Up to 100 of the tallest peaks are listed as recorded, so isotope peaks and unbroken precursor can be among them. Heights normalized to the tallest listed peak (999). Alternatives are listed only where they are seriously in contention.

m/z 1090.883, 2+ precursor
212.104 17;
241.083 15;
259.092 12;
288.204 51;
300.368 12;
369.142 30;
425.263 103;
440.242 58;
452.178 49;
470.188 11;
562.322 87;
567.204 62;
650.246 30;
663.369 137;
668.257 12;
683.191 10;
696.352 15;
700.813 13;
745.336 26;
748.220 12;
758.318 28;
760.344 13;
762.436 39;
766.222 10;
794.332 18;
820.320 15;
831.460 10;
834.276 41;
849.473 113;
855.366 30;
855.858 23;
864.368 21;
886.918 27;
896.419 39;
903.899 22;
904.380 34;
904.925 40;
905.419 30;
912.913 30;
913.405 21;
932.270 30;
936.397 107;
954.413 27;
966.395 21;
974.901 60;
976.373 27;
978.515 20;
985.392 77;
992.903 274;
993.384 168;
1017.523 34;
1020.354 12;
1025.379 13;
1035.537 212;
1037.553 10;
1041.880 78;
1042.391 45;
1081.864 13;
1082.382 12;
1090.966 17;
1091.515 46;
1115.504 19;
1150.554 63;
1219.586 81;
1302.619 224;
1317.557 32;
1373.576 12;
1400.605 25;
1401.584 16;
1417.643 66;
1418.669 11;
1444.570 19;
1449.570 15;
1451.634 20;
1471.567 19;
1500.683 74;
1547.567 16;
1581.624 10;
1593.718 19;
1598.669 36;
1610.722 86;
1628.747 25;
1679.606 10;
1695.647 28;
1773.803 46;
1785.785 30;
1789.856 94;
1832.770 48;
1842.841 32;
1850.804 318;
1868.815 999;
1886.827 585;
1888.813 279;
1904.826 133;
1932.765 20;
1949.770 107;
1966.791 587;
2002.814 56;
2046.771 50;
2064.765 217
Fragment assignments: 288.204 (y2+); 425.263 (y3+); 562.322 (y4+); 663.369 (y5+); 762.436 (y6+); 849.473 (y7+); 978.515 (y8+); 1035.537 (y9+); 1150.554 (y10+); 1317.557 (y11+); 259.092 (b2+); 683.191 (b5+); 831.460 (y7-H2O+); 1017.523 (y9-H2O+); 1219.586 (y11-H3PO4+); 1400.605 (y12-H3PO4+); 758.318 (y13-H3PO4++); 241.083 (b2-H2O+); 369.142 (b3-H2O+); 470.188 (b4-H3PO4+); 766.222 (b6-H3PO4+); 1082.382 (precursor-NH3++)
ID: EEQT[Phospho]DT[Phospho]S[Phospho]DGESVTHHIR (95%)
Mods: phosphorylation on T4, phosphorylation on T6 and phosphorylation on S7; Formula: C77H124N25O43P3; Intensity explained: 16%; Cleavages seen: 12 of 16; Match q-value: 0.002; From protein: Guanine nucleotide-binding protein-like 1 (GNL1, P36915); Position in protein: 45-61; Measured neutral mass: 2179.751 Da

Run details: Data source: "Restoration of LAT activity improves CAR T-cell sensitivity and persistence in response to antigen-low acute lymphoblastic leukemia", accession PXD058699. Species of origin: Homo sapiens. Proteolysis was carried out with trypsin. The mass spectrometer used for acquisition was Q Exactive HF-X. Fragment m/z values are singly charged equivalents where a charge could be assigned, and as recorded otherwise.